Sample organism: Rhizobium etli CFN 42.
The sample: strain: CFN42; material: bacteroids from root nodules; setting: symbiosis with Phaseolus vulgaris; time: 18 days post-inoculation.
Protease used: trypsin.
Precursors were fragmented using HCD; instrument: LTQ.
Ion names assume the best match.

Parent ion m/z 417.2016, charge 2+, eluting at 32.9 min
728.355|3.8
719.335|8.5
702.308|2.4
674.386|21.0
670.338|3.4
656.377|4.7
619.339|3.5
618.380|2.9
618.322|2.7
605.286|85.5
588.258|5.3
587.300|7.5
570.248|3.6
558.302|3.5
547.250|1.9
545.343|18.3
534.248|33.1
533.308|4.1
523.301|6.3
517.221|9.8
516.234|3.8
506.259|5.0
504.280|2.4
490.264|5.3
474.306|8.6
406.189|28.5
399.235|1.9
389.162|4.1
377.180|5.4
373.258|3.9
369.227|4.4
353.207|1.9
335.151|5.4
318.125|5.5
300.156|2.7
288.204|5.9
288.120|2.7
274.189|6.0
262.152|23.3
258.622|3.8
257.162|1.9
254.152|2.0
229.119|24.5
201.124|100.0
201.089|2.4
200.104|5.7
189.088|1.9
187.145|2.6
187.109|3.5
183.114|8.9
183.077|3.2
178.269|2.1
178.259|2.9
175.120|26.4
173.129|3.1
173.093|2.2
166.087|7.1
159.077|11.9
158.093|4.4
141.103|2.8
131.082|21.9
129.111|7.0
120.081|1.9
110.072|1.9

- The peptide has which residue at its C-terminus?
  That is arginine (R).

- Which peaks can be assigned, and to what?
  175.12 y1; 335.15 y2; 406.19 y3; 534.25 y4; 605.29 y5; 229.12 b2; 300.16 b3; 158.09 y1-NH3; 318.13 y2-NH3; 389.16 y3-NH3; 516.23 y4-H2O; 517.22 y4-NH3; 588.26 y5-NH3; 201.12 a2; 200.10 AQ internal

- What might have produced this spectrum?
  DLAQAC(+57.02)R
Estimated probability: 99%

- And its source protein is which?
  Divalent metal cation transporter MntH (mntH, Q2KBU7), residues 102 to 108.